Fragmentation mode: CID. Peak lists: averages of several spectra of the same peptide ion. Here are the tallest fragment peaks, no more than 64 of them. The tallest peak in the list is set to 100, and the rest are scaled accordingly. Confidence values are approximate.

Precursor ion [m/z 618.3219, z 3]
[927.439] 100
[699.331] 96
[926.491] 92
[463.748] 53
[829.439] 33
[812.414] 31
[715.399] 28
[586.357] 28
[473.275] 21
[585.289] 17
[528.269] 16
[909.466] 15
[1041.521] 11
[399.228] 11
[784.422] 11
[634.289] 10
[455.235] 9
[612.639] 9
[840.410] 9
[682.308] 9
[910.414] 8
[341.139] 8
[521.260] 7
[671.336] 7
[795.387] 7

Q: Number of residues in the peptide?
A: Its length is 16 residues.

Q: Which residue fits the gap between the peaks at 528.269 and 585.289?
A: The match is glycine (G): gap 57.020, residue mass 57.021.

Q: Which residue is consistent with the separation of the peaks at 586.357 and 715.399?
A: Spacing 129.042 -> glutamate (E), residue mass 129.043.

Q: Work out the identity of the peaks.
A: {"341.139": "int(PNE)", "399.228": "b3", "463.748": "y8^2", "473.275": "y4", "521.260": "y9^2", "528.269": "b4", "585.289": "b5", "586.357": "y5", "612.639": "parent-NH3^3", "634.289": "b11^2", "671.336": "a6", "682.308": "b6-NH3", "699.331": "b6", "715.399": "y6", "784.422": "a7", "795.387": "b7-NH3", "812.414": "b7", "829.439": "y7", "909.466": "y8-NH3", "910.414": "b8-NH3", "926.491": "y8", "927.439": "b8", "1041.521": "y9"}

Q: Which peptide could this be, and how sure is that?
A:
#1 RLEEGNLDPNELNIAR 99%

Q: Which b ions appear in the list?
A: b3, b4, b5, b6, b7, b8 and b11.